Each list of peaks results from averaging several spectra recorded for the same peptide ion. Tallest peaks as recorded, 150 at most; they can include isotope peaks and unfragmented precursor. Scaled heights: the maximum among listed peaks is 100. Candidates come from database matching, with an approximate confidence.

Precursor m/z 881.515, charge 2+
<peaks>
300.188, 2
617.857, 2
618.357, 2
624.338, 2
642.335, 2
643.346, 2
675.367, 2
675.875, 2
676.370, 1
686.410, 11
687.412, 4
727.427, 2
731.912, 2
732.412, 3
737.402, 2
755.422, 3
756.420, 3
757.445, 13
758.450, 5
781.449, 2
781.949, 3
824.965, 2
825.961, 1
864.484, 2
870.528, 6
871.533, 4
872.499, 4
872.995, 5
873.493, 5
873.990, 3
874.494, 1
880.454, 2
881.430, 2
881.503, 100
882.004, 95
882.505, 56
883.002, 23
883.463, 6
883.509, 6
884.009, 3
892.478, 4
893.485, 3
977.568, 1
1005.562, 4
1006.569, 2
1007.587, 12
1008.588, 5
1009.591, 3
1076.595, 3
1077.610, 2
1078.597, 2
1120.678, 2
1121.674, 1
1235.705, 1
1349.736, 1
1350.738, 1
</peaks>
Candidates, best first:
1) LSVIDNIHLAPTLLSR, 99%
Monoisotopic mass: 1761.0149 Da | Bonds covered: 10 of 15 | Order taken from the database: P11-R16
Fragment matches: [(686.410, "y6"), (757.445, "y7"), (870.528, "y8"), (1007.587, "y9"), (1120.678, "y10"), (617.857, "y11^2+"), (1349.736, "y12"), (675.367, "y12^2+"), (731.912, "y13^2+"), (781.449, "y14^2+"), (824.965, "y15^2+"), (300.188, "b3"), (642.335, "b6"), (755.422, "b7"), (892.478, "b8"), (1005.562, "b9"), (1076.595, "b10"), (737.402, "b7-H2O"), (727.427, "a7"), (864.484, "a8"), (977.568, "a9"), (872.499, "precursor-H2O^2+"), (872.995, "precursor-NH3^2+"), (881.503, "precursor^2+"), (618.357, "y11^2+ isotope"), (643.346, "b6 isotope"), (675.875, "y12^2+ isotope"), (676.370, "y12^2+ 2nd isotope"), (687.412, "y6 isotope"), (732.412, "y13^2+ isotope"), (756.420, "b7 isotope"), (758.450, "y7 isotope"), (781.949, "y14^2+ isotope"), (871.533, "y8 isotope"), (873.493, "precursor-NH3^2+ isotope"), (873.990, "precursor-NH3^2+ 2nd isotope"), (874.494, "precursor-NH3^2+ 3rd isotope"), (882.004, "precursor^2+ isotope"), (882.505, "precursor^2+ 2nd isotope"), (883.002, "precursor^2+ 3rd isotope"), (893.485, "b8 isotope"), (1006.569, "b9 isotope"), (1008.588, "y9 isotope"), (1009.591, "y9 2nd isotope"), (1077.610, "b10 isotope"), (1078.597, "b10 2nd isotope"), (1121.674, "y10 isotope"), (1350.738, "y12 isotope")]

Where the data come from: Sample origin: Zea mays. Fragmentation by CID.